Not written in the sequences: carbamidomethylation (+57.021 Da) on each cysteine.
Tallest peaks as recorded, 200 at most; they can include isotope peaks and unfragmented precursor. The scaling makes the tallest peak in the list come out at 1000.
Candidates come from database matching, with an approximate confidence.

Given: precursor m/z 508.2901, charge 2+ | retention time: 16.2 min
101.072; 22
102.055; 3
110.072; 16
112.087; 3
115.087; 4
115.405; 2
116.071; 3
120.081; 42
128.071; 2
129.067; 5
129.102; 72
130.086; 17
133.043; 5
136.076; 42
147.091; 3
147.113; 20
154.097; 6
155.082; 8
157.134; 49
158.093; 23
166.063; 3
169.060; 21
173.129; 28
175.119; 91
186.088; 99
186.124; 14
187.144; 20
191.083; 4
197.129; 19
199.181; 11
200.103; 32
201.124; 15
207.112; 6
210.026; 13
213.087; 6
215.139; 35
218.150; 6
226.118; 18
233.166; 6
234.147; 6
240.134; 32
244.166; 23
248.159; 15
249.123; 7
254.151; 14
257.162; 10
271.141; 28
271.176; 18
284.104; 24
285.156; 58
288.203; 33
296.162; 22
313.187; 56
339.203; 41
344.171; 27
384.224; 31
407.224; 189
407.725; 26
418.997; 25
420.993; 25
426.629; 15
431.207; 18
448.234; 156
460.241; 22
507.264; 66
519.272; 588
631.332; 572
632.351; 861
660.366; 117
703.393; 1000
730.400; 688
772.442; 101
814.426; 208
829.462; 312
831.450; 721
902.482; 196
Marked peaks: 101.07 -> imm Q, 112.09 -> imm R-NH3, 133.04 -> imm C(cam), 157.13 -> a2+, 158.09 -> y1-NH3+, 175.12 -> y1+, 200.10 -> int(AQ), 271.14 -> int(AQA), 271.18 -> y2-NH3+, 288.20 -> y2+, 296.16 -> b3-NH3+, 313.19 -> b3+, 384.22 -> b4+, 431.21 -> y3-NH3+, 448.23 -> y3+, 519.27 -> y4+, 632.35 -> y5+, 703.39 -> y6+, 814.43 -> y7-NH3+, 831.45 -> y7+, 902.48 -> y8+
Putative IDs: {"LAQALACLR": "high, 99%"}
Modified residues: only the fixed ones | Formula: C43H78N14O12S | Theoretical neutral mass: 1014.5644 Da | Matched intensity: 58% | Cleavages seen: 8 of 8 | Organism: Toxoplasma gondii | Residues the ladder does not order: none

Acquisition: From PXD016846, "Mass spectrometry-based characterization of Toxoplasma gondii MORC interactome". Species in the dataset: Toxoplasma gondii RH and Toxoplasma gondii PRU. Experimental condition: genotype: HA-Flag-tagged MORC, ku80 knockout; material: parasite cell extract, affinity purified eluate gel band; treatment: anti-FLAG pull-down of MORC. The enzyme used for digestion was trypsin.